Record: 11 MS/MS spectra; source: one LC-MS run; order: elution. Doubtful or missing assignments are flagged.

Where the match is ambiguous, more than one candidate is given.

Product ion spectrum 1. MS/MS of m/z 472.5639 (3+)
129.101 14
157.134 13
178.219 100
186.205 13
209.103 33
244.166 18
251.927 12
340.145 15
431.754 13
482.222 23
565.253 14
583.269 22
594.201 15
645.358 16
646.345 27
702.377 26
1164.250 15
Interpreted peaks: 129.10 -> y1-H2O | 209.10 -> b2 | 244.17 -> y2 | 340.15 -> b3 | 482.22 -> b5 | 565.25 -> b6-H2O | 583.27 -> b6 | 702.38 -> y5
Leading candidate: AHMAATMEK[+114.0429]SPK 99%
Error: +0.1 ppm
Stretches of unproven order: A1-H2, E8-S10, P11-K12

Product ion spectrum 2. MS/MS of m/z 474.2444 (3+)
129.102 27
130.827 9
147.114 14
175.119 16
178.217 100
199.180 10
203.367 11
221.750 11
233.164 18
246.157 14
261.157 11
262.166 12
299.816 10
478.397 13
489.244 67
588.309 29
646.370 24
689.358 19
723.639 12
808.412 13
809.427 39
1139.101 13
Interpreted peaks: 175.12 -> y1 | 233.16 -> a2 | 246.16 -> y2 | 261.16 -> b2 | 489.24 -> y5 | 588.31 -> y6 | 689.36 -> y7
Leading candidate: IFNDK[+114.0429]TVGGEAR 99%
Error: +0.5 ppm
Stretches of unproven order: I1-F2, N3-K5, G8-E10

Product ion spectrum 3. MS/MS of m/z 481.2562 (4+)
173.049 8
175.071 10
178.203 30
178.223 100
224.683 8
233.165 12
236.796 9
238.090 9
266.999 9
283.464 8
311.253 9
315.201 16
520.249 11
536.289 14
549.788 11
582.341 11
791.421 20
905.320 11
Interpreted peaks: 175.07 -> b2 | 315.20 -> y3 | 549.79 -> y11 2+
Leading candidate: SSFLFK[+114.0429]GDGSKPLEPAK 45% / SSFLFKGDGSK[+114.0429]PLEPAK 15%
Positional isomers that this scan does not fully resolve.

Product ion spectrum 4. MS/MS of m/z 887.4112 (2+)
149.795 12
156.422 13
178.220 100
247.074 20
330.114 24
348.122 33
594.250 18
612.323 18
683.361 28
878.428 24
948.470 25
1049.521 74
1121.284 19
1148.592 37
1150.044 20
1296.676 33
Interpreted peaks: 247.07 -> b2 | 330.11 -> b3-H2O | 348.12 -> b3 | 948.47 -> y8 | 1049.52 -> y9 | 1148.59 -> y10
Leading candidate: DMTMFVTASK[+114.0429]DNTAK 75% / DMTMFVTASKDNTAK[+114.0429] 10%
Positional isomers that this scan does not fully resolve.

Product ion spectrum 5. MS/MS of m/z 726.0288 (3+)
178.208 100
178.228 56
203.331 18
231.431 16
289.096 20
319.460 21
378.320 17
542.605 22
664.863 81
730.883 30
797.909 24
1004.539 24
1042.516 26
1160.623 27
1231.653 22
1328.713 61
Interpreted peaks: 664.86 -> y12 2+ | 1004.54 -> y8 | 1160.62 -> y10 | 1231.65 -> y11 | 1328.71 -> y12
Leading candidate: ELC[+57.0215]QSVMPAGVDK[+114.0429]ISTAQK 50% / ELC[+57.0215]QSVMPAGVDKISTAQK[+114.0429] 5%
Positional isomers that this scan does not fully resolve.

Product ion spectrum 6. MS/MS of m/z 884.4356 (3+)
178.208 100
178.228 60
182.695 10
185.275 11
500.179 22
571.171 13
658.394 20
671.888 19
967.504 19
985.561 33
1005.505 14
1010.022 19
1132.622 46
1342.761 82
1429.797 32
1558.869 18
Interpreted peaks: 658.39 -> y4 | 671.89 -> y10 2+ | 985.56 -> y7 | 1132.62 -> y8 | 1342.76 -> y10 | 1429.80 -> y11
Leading candidate: QSSMTVMEAQESPLFNNVK[+114.0429]LQR 60%

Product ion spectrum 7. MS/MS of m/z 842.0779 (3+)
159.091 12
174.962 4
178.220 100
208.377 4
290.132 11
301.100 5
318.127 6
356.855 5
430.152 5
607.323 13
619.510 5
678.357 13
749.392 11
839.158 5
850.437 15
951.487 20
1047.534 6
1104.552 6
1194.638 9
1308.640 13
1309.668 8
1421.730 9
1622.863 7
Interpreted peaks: 159.09 -> W immonium | 290.13 -> a2 | 318.13 -> b2 | 607.32 -> y5 | 678.36 -> y6 | 749.39 -> y7 | 850.44 -> y8 | 951.49 -> y9 | 1308.64 -> y11 | 1421.73 -> y12
Leading candidate: WMEEQAQSLIDK[+114.0429]TTAAFQQGK 90%
Error: +2.2 ppm
Stretches of unproven order: W1-M2, E3-L9, D11-K12, F17-K21

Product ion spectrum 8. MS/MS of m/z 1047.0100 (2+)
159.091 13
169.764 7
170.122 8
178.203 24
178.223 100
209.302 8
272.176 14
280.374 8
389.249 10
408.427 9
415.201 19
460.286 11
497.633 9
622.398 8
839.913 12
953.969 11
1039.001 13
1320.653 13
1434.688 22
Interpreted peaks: 159.09 -> W immonium | 272.18 -> a2 | 389.25 -> y2 | 415.20 -> b3 | 460.29 -> y3 | 839.91 -> y12 2+ | 953.97 -> y14 2+ | 1320.65 -> y9 | 1434.69 -> y10
Leading candidate: WLDMLNNWDKWMAK[+114.0429]K 85%
Error: +1.5 ppm
Stretches of unproven order: L2-D3, M4-L5, N7-M12, K14-K15

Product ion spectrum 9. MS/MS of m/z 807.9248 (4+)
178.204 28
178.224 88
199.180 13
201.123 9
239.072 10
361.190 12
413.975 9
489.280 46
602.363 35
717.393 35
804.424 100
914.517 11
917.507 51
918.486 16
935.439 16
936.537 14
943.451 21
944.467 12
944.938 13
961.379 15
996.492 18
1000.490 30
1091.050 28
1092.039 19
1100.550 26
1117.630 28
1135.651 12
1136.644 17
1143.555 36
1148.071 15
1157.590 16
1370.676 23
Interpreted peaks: 199.18 -> a2 | 201.12 -> internal-LS | 489.28 -> y5 | 602.36 -> y6 | 717.39 -> y7 | 804.42 -> y8 | 917.51 -> y9 | 943.45 -> b15 2+ | 1091.05 -> b18-H2O 2+ | 1117.63 -> y11 | 1148.07 -> b19-NH3 2+
Leading candidate: LLNK[+114.0429]PENC[+57.0215]C[+57.0215]GLKESQILSLLSDIGSGIR 45% / LLNKPENC[+57.0215]C[+57.0215]GLK[+114.0429]ESQILSLLSDIGSGIR 45%
Positional isomers that this scan does not fully resolve.

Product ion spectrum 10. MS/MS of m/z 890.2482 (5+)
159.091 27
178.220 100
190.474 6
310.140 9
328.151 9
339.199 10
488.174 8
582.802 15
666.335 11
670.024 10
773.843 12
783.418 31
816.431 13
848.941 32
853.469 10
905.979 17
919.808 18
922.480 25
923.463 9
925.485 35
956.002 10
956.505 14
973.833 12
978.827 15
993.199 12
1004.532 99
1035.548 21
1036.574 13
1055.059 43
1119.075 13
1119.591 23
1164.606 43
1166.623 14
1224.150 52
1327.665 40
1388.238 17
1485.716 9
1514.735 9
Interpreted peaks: 159.09 -> W immonium | 310.14 -> internal-PTE-H2O | 328.15 -> internal-PTE | 582.80 -> b10 2+ | 670.02 -> y18 3+ | 783.42 -> y14 2+ | 816.43 -> y22 3+ | 848.94 -> y15 2+ | 922.48 -> b8 | 925.49 -> y25 3+ | 956.00 -> y17 2+ | 956.51 -> y17 2+ isotope | 978.83 -> y26 3+ | 1004.53 -> y18 2+ | 1035.55 -> b9 | 1055.06 -> y19 2+ | 1119.08 -> y20 2+ | 1164.61 -> b10 | 1166.62 -> y21-H2O 2+ | 1224.15 -> y22 2+ | 1327.67 -> b11
Leading candidate: NPFHLELALEYWC[+57.0215]PTEPLQTPTIMGSYLGVAHQRPPQR 90%
Error: +0.1 ppm
Stretches of unproven order: N1-A8, P14-E16, P17-L18, T22-I23, G25-R38

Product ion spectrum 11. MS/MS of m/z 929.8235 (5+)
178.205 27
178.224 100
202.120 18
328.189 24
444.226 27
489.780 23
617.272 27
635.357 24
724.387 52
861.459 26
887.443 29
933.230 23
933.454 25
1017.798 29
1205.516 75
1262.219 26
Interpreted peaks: 328.19 -> b3 | 444.23 -> y6 2+ | 724.39 -> y5 | 887.44 -> y6 | 933.45 -> b9
Leading candidate: VLDVSNSFAVPFDEDDKDDSVWFLDHDYLENMYGMFK[+114.0429]K 50% / VLDVSNSFAVPFDEDDKDDSVWFLDHDYLENMYGMFKK[+114.0429] 5%
Positional isomers that this scan does not fully resolve.

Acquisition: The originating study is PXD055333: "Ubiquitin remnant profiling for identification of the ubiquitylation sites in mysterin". Species: Homo sapiens. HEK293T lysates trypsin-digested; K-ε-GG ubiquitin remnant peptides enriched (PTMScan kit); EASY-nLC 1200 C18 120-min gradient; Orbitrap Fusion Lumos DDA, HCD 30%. Conditions of this sample: strain: HEK293T; material: cells; genotype: mysterin RING finger and RZ finger mutant (H4014N/H4509A) overexpression; extract: K-ε-GG ubiquitin remnant peptide enrichment. Enzyme used for proteolysis: trypsin. The measurements used Orbitrap Fusion Lumos as the mass spectrometer and HCD for fragmentation.